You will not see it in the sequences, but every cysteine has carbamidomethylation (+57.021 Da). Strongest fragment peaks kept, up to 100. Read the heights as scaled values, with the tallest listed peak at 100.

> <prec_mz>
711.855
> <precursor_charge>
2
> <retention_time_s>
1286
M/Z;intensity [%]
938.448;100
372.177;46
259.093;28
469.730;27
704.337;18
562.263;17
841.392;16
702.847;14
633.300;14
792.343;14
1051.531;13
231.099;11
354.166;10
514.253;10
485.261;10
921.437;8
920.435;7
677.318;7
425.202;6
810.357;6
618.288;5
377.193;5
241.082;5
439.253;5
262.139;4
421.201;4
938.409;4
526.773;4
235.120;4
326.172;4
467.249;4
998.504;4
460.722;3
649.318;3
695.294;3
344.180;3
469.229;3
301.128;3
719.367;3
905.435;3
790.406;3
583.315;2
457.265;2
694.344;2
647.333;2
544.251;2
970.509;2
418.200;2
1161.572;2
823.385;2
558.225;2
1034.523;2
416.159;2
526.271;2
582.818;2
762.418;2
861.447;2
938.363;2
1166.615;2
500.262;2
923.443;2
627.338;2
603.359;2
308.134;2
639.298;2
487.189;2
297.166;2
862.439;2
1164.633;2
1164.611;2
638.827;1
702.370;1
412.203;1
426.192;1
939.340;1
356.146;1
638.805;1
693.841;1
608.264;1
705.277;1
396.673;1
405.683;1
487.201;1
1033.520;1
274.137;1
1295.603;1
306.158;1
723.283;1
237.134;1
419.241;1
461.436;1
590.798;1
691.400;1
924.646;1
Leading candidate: EEIIPHAAHYDK
ID confidence: very high
Modified residues: none; Molecular formula: C64H95N17O20; Matched intensity: 81%; Cleavages seen: 11 of 11; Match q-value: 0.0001; Observed mass: 1421.695 Da
Peak labels:
* 262.139 = y2
* 425.202 = y3
* 562.263 = y4
* 633.300 = y5
* 704.337 = y6
* 841.392 = y7
* 421.201 = y7^2
* 938.448 = y8
* 469.730 = y8^2
* 1051.531 = y9
* 526.271 = y9^2
* 1164.611 = y10
* 582.818 = y10^2
* 647.333 = y11^2
* 259.093 = b2
* 372.177 = b3
* 485.261 = b4
* 719.367 = b6
* 790.406 = b7
* 861.447 = b8
* 998.504 = b9
* 1161.572 = b10
* 638.805 = b11^2
* 544.251 = y4-H2O
* 823.385 = y7-H2O
* 412.203 = y7-H2O^2
* 920.435 = y8-H2O
* 460.722 = y8-H2O^2
* 1033.520 = y9-H2O
* 638.827 = y11-NH3^2
* 241.082 = b2-H2O
* 354.166 = b3-H2O
* 467.249 = b4-H2O
* 231.099 = a2
* 344.180 = a3
* 457.265 = a4
* 762.418 = a7
* 970.509 = a9
* 702.847 = precursor-H2O^2
* 235.120 = int. PH
* 301.128 = int. HY
* 306.158 = int. PHA
* 377.193 = int. PHAA
* 416.159 = int. HYD
* 419.241 = int. IPHA
* 514.253 = int. PHAAH
* 677.318 = int. PHAAHY
* 583.315 = y10^2 iso1
* 921.437 = y8-H2O iso1

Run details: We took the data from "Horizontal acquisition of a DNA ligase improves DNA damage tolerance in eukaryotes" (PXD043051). The sample was taken from Adineta vaga. Sample details: material: whole animal soluble protein extract. The peptides result from digestion with trypsin. The mass spectrometer used for acquisition was timsTOF Pro.